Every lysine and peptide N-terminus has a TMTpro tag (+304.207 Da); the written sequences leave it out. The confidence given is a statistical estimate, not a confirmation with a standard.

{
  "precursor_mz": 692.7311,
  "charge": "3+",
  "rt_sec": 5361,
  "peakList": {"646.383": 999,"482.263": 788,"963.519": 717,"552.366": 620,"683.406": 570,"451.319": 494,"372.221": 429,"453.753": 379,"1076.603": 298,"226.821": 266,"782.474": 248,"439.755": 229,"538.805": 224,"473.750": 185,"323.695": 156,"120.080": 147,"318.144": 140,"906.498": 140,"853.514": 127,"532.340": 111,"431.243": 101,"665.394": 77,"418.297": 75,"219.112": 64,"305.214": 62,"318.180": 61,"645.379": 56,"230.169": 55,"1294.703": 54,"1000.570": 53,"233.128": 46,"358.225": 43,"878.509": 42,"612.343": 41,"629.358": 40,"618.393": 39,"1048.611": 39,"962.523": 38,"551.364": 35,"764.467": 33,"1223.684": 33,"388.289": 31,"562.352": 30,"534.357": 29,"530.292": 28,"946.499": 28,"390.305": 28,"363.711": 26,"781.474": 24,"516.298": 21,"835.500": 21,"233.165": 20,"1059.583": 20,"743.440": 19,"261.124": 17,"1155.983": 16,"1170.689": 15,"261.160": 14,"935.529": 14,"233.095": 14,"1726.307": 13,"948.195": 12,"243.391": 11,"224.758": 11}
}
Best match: INNPYGLFAVMTK
Confidence in the match: firm, 99%
Not ruled out: none close
Theoretical neutral mass: 2075.1735 Da
Explained intensity: 63%
Bonds covered: 12 of 12
Neutral mass: 2075.171 Da
Order not shown by the fragments: none
Identified fragments: 451.319 is y(1), 552.366 is y(2), 683.406 is y(3), 782.474 is y(4), 853.514 is y(5), 1000.570 is y(6), 1170.689 is y(8), 418.297 is b(1), 532.340 is b(2), 646.383 is b(3), 743.440 is b(4), 906.498 is b(5), 963.519 is b(6), 1076.603 is b(7), 1294.703 is b(9), 534.357 is y(2)-H2O, 665.394 is y(3)-H2O, 764.467 is y(4)-H2O, 835.500 is y(5)-H2O, 629.358 is b(3)-NH3, 946.499 is b(6)-NH3, 1059.583 is b(7)-NH3, 390.305 is a(1), 618.393 is a(3), 878.509 is a(5), 935.529 is a(6), 1048.611 is a(7), 219.112 is FA internal, 233.095 is MT internal, 233.128 is PY-CO internal, 233.165 is LF-CO internal, 261.124 is PY internal, 261.160 is LF internal, 318.144 is PYG internal, 318.180 is GLF internal, 120.080 is imm(F), 305.214 is cleaved tag

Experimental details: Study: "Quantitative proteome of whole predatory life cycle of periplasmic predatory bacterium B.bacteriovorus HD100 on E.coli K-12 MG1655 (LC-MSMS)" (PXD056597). Sample species: Bdellovibrio bacteriovorus HD100. Experimental condition: strain: HD100 and K-12 MG1655; material: cell pellet; genotype: wild type; medium: Ca/HEPES buffer. Digestion of the proteins employed trypsin. Instrument: Orbitrap Fusion Lumos.